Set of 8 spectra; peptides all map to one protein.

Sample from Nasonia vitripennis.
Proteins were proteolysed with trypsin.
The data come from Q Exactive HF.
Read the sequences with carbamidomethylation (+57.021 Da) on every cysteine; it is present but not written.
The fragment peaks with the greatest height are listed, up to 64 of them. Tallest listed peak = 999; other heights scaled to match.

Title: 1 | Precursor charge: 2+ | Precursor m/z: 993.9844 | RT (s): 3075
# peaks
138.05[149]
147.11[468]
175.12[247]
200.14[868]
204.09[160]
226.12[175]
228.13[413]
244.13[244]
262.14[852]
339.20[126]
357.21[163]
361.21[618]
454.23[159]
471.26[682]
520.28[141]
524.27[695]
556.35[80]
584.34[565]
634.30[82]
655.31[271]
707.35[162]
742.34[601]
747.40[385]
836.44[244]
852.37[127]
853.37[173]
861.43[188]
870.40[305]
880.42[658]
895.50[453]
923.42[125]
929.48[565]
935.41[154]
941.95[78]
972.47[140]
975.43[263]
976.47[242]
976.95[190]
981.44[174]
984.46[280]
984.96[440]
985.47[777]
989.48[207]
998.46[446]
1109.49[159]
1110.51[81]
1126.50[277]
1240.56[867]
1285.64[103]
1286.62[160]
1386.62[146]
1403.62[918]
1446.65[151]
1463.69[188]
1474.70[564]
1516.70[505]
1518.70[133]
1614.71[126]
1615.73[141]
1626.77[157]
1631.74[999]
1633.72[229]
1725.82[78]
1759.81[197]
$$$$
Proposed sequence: NLKDLYNQQQSMYVDK
Confidence: 0.99
Other candidates: none
Ion assignments: 147.11 (y1+); 200.14 (a2+); 228.13 (b2+); 244.13 (y2-H2O+); 262.14 (y2+); 339.20 (b3-NH3+); 357.21 (internal-LKD); 361.21 (y3+); 454.23 (b4-NH3+); 471.26 (b4+); 520.28 (internal-KDLY); 524.27 (y4+); 556.35 (a5+); 584.34 (b5+); 655.31 (y5+); 742.34 (y6+); 747.40 (b6+); 853.37 (y7-NH3+); 870.40 (y7+); 880.42 (y14++); 972.47 (b8-NH3+); 981.44 (y8-NH3+); 985.47 (parent-NH3++); 998.46 (y8+); 1109.49 (y9-NH3+); 1240.56 (y10+); 1403.62 (y11+); 1463.69 (b12+); 1516.70 (y12+); 1614.71 (y13-NH3+); 1615.73 (y13-NH3+ M+1); 1631.74 (y13+); 1725.82 (b14+); 1759.81 (y14+)

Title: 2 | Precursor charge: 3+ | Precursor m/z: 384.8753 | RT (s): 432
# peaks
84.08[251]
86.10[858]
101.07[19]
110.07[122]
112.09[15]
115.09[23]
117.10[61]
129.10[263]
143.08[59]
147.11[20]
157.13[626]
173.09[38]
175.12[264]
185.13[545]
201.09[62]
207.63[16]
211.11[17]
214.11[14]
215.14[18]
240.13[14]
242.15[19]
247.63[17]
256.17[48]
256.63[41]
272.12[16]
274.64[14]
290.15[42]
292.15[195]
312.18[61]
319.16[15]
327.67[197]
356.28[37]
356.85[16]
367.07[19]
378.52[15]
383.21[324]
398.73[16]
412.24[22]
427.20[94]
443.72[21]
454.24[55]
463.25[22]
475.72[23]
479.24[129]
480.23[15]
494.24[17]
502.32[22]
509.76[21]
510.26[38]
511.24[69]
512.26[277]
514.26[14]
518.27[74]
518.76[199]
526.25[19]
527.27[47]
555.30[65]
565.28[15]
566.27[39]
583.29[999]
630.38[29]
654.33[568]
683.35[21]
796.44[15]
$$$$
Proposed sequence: VQELQKHDR
Confidence: 0.99
Other candidates: none
Ion assignments: 84.08 (Imm-K-NH3); 86.10 (Imm-L/I); 101.07 (Imm-Q); 110.07 (Imm-H); 112.09 (Imm-R-NH3); 175.12 (y1+); 211.11 (b2-NH3+); 214.11 (y3++); 290.15 (y2+); 398.73 (y6++); 427.20 (y3+); 454.24 (y7-H2O++); 463.25 (y7++); 518.27 (y8-H2O++); 518.76 (y8-NH3++); 527.27 (y8++); 555.30 (y4+); 683.35 (y5+); 796.44 (y6+)
Apparently also in the isolation window: LAAEAHR (2+), giving 185.13 (b2+); 256.17 (b3+); 312.18 (y2+); 383.21 (y3+); 512.26 (y4+); 583.29 (y5+); 654.33 (y6+)

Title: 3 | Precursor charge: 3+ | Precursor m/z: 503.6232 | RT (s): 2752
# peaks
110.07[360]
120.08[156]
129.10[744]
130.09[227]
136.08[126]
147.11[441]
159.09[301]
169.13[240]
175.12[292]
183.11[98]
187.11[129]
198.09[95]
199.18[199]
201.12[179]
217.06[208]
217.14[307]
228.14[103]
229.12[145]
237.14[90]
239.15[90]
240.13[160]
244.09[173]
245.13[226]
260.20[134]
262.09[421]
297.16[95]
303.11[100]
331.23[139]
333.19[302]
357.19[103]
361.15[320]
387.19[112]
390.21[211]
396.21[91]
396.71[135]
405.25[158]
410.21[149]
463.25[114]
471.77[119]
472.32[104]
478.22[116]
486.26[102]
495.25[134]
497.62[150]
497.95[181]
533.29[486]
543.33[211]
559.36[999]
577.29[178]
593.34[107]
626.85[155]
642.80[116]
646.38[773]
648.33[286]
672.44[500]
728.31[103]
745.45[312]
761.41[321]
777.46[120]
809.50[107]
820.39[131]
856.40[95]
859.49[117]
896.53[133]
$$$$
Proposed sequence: QKDQLSHISALLR
Confidence: 0.99
Other candidates: none
Ion assignments: 110.07 (Imm-H); 120.08 (b2-H2O++); 175.12 (y1+); 239.15 (b2-H2O+); 240.13 (b2-NH3+); 405.25 (y7++); 410.21 (b7-H2O++); 472.32 (y4+); 497.62 (parent-H2O+++); 497.95 (parent-NH3+++); 559.36 (y5+); 626.85 (y11++); 672.44 (y6+); 809.50 (y7+); 820.39 (b7-NH3+); 896.53 (y8+)

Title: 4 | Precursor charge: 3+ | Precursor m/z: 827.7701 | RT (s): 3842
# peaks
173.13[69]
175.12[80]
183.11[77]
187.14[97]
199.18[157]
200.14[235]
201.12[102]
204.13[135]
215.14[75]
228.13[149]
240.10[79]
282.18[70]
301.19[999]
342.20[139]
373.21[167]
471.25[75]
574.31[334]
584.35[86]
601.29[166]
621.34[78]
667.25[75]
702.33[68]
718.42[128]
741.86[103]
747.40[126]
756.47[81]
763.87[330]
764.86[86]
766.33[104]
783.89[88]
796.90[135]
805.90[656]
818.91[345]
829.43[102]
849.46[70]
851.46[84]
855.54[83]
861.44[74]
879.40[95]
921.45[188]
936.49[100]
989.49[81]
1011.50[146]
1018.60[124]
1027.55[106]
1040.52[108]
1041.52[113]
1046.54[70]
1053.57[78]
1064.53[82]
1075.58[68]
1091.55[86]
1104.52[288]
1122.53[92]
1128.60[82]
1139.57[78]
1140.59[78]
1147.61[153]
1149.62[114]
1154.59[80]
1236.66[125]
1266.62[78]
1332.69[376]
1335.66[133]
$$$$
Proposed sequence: NLKDLYNQQQSMYVDKLVPGK
Confidence: 0.90
Other candidates: none
Ion assignments: 200.14 (a2+); 204.13 (y2+); 228.13 (b2+); 301.19 (y3+); 471.25 (b4+); 584.35 (b5+); 747.40 (b6+); 756.47 (y7+); 855.54 (y8+); 861.44 (b7+); 989.49 (b8+); 1018.60 (y9+); 1041.52 (b17++); 1139.57 (b19++); 1149.62 (y10+); 1236.66 (y11+)

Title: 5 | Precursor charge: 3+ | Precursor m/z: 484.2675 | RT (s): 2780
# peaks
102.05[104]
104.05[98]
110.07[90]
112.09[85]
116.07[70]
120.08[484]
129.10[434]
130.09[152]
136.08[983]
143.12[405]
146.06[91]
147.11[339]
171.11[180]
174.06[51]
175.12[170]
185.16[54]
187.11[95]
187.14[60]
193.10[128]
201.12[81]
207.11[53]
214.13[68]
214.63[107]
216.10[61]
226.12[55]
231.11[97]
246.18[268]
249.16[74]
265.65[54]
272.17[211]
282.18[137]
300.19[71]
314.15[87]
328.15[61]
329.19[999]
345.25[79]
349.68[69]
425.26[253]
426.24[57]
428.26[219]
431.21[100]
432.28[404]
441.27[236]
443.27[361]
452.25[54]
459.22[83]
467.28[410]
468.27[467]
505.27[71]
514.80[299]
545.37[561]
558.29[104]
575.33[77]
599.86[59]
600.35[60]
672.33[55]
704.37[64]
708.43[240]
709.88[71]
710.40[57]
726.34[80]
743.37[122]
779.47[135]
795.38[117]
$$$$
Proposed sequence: TNKDVNAYLSVVK
Confidence: 0.99
Other candidates: none
Ion assignments: 129.10 (y1-H2O+); 130.09 (y1-NH3+); 136.08 (Imm-Y); 147.11 (y1+); 216.10 (b2+); 246.18 (y2+); 282.18 (internal-LSV-H2O); 300.19 (internal-LSV); 328.15 (b6-NH3++); 345.25 (y3+); 432.28 (y4+); 459.22 (b4+); 545.37 (y5+); 558.29 (b5+); 672.33 (b6+); 708.43 (y6+); 726.34 (b7-NH3+); 743.37 (b7+); 779.47 (y7+)

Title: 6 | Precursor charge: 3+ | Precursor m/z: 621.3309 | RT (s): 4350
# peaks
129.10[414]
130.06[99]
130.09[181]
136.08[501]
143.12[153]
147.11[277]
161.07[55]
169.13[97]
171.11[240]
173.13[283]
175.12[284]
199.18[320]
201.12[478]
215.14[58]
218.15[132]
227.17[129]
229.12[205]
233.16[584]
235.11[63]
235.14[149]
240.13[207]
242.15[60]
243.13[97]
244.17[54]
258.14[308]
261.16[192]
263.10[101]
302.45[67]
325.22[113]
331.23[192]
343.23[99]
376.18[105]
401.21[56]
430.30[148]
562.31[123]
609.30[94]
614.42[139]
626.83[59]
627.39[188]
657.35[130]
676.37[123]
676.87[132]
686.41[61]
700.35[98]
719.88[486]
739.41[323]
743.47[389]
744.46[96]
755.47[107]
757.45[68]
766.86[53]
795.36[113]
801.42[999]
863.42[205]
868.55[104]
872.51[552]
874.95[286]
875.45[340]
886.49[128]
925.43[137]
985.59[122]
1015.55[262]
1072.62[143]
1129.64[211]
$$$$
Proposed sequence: LFYSVELRDPLQPER
Confidence: 0.99
Other candidates: none
Ion assignments: 136.08 (Imm-Y); 175.12 (y1+); 233.16 (a2+); 261.16 (b2+); 401.21 (y3+); 562.31 (y9++); 626.83 (y10++); 676.37 (y11++); 676.87 (y11++ M+1); 719.88 (y12++); 739.41 (y6+); 801.42 (y13++); 874.95 (y14++); 875.45 (y14++ M+1)

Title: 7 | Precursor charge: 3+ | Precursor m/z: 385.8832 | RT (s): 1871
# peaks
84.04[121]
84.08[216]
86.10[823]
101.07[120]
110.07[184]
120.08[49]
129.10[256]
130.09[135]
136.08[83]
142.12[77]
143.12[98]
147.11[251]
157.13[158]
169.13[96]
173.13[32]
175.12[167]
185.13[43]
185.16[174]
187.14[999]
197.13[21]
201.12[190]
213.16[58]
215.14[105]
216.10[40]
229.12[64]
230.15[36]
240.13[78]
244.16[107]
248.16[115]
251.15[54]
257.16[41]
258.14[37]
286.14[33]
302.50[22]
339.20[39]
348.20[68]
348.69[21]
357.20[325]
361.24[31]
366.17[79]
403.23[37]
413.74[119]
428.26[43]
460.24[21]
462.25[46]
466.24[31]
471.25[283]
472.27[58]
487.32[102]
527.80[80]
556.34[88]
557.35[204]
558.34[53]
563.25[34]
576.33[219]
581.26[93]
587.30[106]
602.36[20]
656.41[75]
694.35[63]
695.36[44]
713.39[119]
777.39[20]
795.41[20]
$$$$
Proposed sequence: TIDLHSQITK
Confidence: 0.99
Other candidates: none
Ion assignments: 84.04 (Imm-Q-NH3); 84.08 (Imm-K-NH3); 86.10 (Imm-L/I); 101.07 (Imm-Q); 110.07 (Imm-H); 129.10 (y1-H2O+); 130.09 (y1-NH3+); 147.11 (y1+); 187.14 (a2+); 197.13 (b2-H2O+); 201.12 (internal-ID-CO); 215.14 (b2+); 216.10 (internal-SQ); 229.12 (internal-ID); 230.15 (y2-H2O+); 248.16 (y2+); 251.15 (internal-LH); 357.20 (y6++); 361.24 (y3+); 366.17 (internal-DLH); 413.74 (y7++); 462.25 (y8-H2O++); 466.24 (internal-LHSQ); 471.25 (y8++); 472.27 (y4-NH3+); 527.80 (y9++); 576.33 (y5+); 713.39 (y6+); 777.39 (b7-H2O+)

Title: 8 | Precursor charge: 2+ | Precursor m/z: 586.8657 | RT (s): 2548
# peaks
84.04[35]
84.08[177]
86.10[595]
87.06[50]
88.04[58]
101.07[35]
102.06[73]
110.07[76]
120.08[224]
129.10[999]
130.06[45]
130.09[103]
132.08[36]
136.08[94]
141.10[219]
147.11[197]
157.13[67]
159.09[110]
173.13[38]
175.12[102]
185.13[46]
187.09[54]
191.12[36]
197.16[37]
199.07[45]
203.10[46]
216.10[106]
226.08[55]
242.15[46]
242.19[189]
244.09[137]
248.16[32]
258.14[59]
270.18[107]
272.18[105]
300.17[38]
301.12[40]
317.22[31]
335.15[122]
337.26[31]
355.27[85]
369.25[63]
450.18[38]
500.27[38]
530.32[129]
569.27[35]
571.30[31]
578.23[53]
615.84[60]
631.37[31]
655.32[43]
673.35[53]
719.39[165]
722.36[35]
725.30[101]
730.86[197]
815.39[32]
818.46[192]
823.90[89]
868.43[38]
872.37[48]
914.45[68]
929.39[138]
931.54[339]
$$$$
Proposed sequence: IKLVSAAELTK
Confidence: 0.99
Other candidates: none
Ion assignments: 84.04 (Imm-E-H2O); 84.08 (Imm-K-NH3); 86.10 (Imm-L/I); 102.06 (Imm-E); 129.10 (y1-H2O+); 130.09 (y1-NH3+); 147.11 (y1+); 242.19 (b2+); 248.16 (y2+); 258.14 (internal-VSA); 337.26 (b3-H2O+); 355.27 (b3+); 530.32 (y10++); 719.39 (y7+); 818.46 (y8+); 931.54 (y9+)
Apparently also in the isolation window: NEGFFQDCR (2+), giving 175.12 (y1+); 244.09 (b2+); 301.12 (b3+); 335.15 (y2+); 450.18 (y3+); 578.23 (y4+); 725.30 (y5+); 872.37 (y6+); 929.39 (y7+)

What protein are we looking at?
Dolichyl-diphosphooligosaccharide--protein glycosyltransferase subunit 1 (100116460, A0A7M7J4Z7).

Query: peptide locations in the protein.
TIDLHSQITK (34-43), QKDQLSHISALLR (69-81), IKLVSAAELTK (90-100), LFYSVELRDPLQPER (106-120), TNKDVNAYLSVVK (500-512), VQELQKHDR (543-551), NLKDLYNQQQSMYVDK (552-567), NLKDLYNQQQSMYVDKLVPGK (552-572).

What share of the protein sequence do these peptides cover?
Coverage by residue: 92 of 604 (15%).